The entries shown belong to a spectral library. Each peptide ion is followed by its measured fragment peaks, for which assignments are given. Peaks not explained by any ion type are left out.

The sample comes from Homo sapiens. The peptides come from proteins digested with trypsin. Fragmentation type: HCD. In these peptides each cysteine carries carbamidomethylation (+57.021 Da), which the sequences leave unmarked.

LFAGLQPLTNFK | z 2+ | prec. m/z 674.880
233.165,999 <a2>|120.081,994 <immonium F>|719.409,984 <y6>|261.160,460 <b2>|242.150,355 <internal-LQ>
830.448,331 <y7-NH3>|509.271,292 <y4>|408.225,236 <y3>|276.135,217 <internal-FAG>|294.181,191 <y2>
171.113,174 <internal-GL>|147.113,162 <y1>|129.102,160 <y1-H2O>|361.224,147 <a4>|573.304,143 <internal-PLTNF>
389.218,138 <b4>|143.118,136 <internal-GL-CO>|101.072,127 <immonium Q>|1088.611,122 <y10>|211.144,120 <internal-PL>
426.235,118 <internal-PLTN>|829.459,118 <y7-H2O>|1017.571,115 <y9>|183.149,115 <internal-PL-CO>|702.386,107 <y6-NH3>
219.113,95 <internal-FA>|130.086,94 <y1-NH3>|216.098,93 <internal-TN>|312.192,91 <internal-PLT>|701.400,89 <y6-H2O>
299.171,88 <internal-GLQ>|391.198,85 <y3-NH3>|492.245,80 <y4-NH3>|370.210,76 <internal-AGLQ>|191.118,66 <internal-FA-CO>
622.358,60 <y5>|332.197,57 <b3>
How sure: probable, 90%

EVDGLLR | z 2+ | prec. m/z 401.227
573.336,999 <y5>|458.308,651 <y4>|288.203,489 <y2>|175.119,383 <y1>|201.124,339 <a2>
211.108,229 <b2-H2O>|383.156,124 <b4-H2O>|555.327,106 <y5-H2O>|271.176,106 <y2-NH3>|326.134,89 <b3-H2O>
286.140,49 <internal-DGL>|158.092,28 <y1-NH3>|672.398,25 <y6>|229.118,23 <b2>
How sure: confident, 99%

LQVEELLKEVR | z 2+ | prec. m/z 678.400
242.150,999 <b2>|1114.653,691 <y9>|1015.577,417 <y8>|557.829,383 <y9++>|274.187,381 <y2>
175.119,284 <y1>|644.409,157 <y5>|886.535,148 <y7>|613.346,134 <y10-NH3++>|531.326,133 <y4>
612.848,104 <y10-H2O++>|225.123,104 <b2-NH3>|621.858,93 <y10++>|508.293,79 <y8++>|403.232,79 <y3>
470.260,78 <b4>|1082.612,72 <b9>
How sure: confident, 99%

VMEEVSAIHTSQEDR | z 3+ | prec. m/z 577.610
203.123,999 <a2>|872.391,747 <y7>|750.854,687 <y13++>|735.332,455 <y6>|572.276,403 <y10++>
741.847,349 <y13-H2O++>|231.118,323 <b2>|621.810,276 <y11++>|436.698,274 <y7++>|686.334,267 <y12++>
175.120,249 <y1>|816.372,224 <y14++>|634.280,222 <y5>|677.334,217 <y12-H2O++>|259.094,207 <internal-EE>
1143.544,206 <y10>|985.477,205 <y8>|110.072,162 <immonium H>|290.147,156 <y2>|261.092,147 <internal-ME>
563.272,124 <y10-H2O++>|427.694,96 <y7-H2O++>|493.245,89 <y8++>|390.136,89 <internal-MEE>|528.765,87 <y9++>
241.085,84 <internal-EE-H2O>|1056.527,78 <y9>
How sure: confident, 99%

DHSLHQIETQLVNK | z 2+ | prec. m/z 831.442
261.158,999 <y2>|822.933,743 <p-NH3++>|595.289,692 <b10++>|253.095,664 <b2>|773.927,621 <y13++>
1209.671,576 <y10>|822.436,574 <p-H2O++>|651.832,498 <b11++>|586.283,429 <b10-H2O++>|1401.729,424 <b12>
340.128,394 <b3>|360.227,382 <y3>|1302.659,354 <b11>|718.334,353 <b6>|322.117,332 <b3-H2O>
129.103,318 <y1-H2O>|1072.609,317 <y9>|590.273,309 <b5>|960.459,303 <b8>|1189.571,293 <b10>
944.548,291 <y8>|435.202,289 <b4-H2O>|702.421,238 <y6>|453.212,225 <b4>|705.399,214 <y12++>
1409.797,212 <y12>|473.312,200 <y4>|244.131,200 <y2-NH3>|701.370,195 <b12++>|1322.749,175 <y11>
1055.585,163 <y9-NH3>|562.281,160 <a5>|147.114,136 <y1>|1171.553,134 <b10-H2O>|605.338,126 <y10++>
480.733,115 <b8++>|1043.505,111 <b9-H2O>|643.320,109 <b11-NH3++>|765.418,108 <y13-NH3++>|1061.511,106 <b9>
764.921,103 <y13-H2O++>|522.255,101 <b9-H2O++>|642.825,97 <b11-H2O++>|531.262,91 <b9++>|225.100,90 <a2>
758.394,82 <b13++>|343.201,81 <y3-NH3>|201.125,80 <internal-SL>|243.146,76 <y2-H2O>|110.072,70 <immonium H>
1383.708,65 <b12-H2O>
How sure: confident, 99%